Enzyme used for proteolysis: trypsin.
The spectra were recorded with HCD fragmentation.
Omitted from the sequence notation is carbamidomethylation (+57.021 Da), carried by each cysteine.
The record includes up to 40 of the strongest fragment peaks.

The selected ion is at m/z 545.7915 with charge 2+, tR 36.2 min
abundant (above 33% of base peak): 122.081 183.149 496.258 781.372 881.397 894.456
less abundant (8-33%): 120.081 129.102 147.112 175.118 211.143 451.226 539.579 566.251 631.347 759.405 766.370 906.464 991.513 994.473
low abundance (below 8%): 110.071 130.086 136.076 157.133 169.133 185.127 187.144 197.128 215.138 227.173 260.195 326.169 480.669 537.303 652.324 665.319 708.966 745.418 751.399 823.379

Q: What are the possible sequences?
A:
1. VPLEN[Deamidated]NYLK, probability 95%

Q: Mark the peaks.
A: y1-H2O at 129.10, y1-NH3 at 130.09, immonium Y at 136.08, y1 at 147.11, a2 at 169.13, b2 at 197.13, y2 at 260.20, y8++ at 496.26, y4 at 537.30, y5 at 652.32, y6 at 781.37, y7 at 894.46, y8 at 991.51

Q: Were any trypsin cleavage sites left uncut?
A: No site was missed.

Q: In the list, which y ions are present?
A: y1, y2, y4, y5, y6, y7 and y8.